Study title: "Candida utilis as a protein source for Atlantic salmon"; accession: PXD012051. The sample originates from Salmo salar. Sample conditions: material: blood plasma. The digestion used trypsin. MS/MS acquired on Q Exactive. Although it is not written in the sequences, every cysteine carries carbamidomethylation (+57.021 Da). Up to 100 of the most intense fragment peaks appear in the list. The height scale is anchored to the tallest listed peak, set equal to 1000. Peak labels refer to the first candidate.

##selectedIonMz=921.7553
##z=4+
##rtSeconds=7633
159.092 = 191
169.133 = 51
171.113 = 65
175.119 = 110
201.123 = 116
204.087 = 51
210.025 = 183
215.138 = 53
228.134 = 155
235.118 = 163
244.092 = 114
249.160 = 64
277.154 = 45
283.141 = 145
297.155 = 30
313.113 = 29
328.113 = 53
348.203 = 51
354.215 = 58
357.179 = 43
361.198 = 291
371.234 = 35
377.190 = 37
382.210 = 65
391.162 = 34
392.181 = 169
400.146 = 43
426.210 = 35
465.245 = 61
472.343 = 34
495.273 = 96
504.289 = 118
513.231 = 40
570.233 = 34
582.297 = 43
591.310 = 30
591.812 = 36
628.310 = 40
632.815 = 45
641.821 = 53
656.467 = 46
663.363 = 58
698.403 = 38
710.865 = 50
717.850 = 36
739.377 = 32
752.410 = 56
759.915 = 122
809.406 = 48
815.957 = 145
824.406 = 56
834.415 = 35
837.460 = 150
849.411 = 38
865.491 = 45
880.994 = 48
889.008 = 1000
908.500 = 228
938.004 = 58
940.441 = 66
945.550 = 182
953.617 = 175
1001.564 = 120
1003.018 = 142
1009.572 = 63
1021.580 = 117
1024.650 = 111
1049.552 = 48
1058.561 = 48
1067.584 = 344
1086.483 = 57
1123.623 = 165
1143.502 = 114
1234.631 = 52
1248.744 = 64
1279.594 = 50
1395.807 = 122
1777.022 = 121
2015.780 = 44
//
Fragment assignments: 472.343 (y(4)), 953.617 (y(8)), 1024.650 (y(9) +A), 1248.744 (y(11) +SH), 1395.807 (y(12) +F), 698.403 (y(12)^2), 1777.022 (y(16)), 889.008 (y(16)^2), 945.550 (y(17)^2 +L), 1009.572 (y(18)^2 +Q), 1123.623 (y(20)^2 +LD), 504.289 (b(5)), 837.460 (b(8) +FSV), 908.500 (b(9) +A), 1021.580 (b(10) +L), 1003.018 (b(19)^2), 1058.561 (y(19)-NH3^2), 710.865 (b(14)-H2O^2), 283.141 (int. PAN), 348.203 (int. PHL), 357.179 (int. LDQ), 382.210 (int. PANV), 495.273 (int. PHLF)
Plausible peptides:
  GVPHLFSVALSDNTLDQLPANVFSHAPLRDLVLK (0.90)
Formula: C168H267N45O48
Calculated mass: 3682.9835 Da
Bond coverage: 14 of 33
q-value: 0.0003
Protein: Leucine-rich alpha-2-glycoprotein isoform X1 (LOC106571173, A0A1S3M888)
Residues: 146-179
Precursor neutral mass: 3682.992 Da
Stretches of unproven order: G1-L5, F6-V8, S11-T14, L15-D16, A20-V22, S24-H25, P27-D30, L31-K34